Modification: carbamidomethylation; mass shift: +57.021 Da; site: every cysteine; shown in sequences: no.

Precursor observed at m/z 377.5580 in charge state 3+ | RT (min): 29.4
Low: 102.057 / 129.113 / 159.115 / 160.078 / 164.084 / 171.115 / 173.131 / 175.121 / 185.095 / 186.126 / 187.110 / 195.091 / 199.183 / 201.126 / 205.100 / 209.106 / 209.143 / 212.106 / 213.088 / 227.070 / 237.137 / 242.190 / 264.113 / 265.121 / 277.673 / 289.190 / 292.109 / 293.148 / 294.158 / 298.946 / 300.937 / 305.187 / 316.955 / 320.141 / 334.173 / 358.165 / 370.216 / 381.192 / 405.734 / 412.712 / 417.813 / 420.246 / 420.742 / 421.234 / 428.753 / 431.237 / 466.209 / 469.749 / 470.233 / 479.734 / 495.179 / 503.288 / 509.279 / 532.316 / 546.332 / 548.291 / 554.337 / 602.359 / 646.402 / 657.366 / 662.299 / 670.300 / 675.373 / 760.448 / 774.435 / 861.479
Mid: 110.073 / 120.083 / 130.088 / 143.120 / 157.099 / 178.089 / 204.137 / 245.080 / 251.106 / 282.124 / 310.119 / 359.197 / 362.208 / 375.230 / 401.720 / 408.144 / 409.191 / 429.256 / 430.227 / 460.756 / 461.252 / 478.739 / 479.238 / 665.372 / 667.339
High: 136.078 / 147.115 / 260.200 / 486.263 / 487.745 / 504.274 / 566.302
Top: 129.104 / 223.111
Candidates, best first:
1. AVVSVEN[Deamidated]GVKK, 75%
Peak identities: 129.104 is y(1)-H2O; 147.115 is y(1); 130.088 is y(1)-NH3; 143.120 is a(2); 242.190 is a(3); 171.115 is b(2); 546.332 is y(5); 675.373 is y(6); 861.479 is y(8); 102.057 is immonium E; 657.366 is y(6)-H2O

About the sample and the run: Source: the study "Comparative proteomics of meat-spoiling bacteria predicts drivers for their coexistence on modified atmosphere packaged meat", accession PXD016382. Experimental condition: material: bacterial cells; medium: meat simulation medium; time: exponential growth phase. Digestion enzyme: trypsin. Instrument and fragmentation method: Q Exactive HF-X, HCD.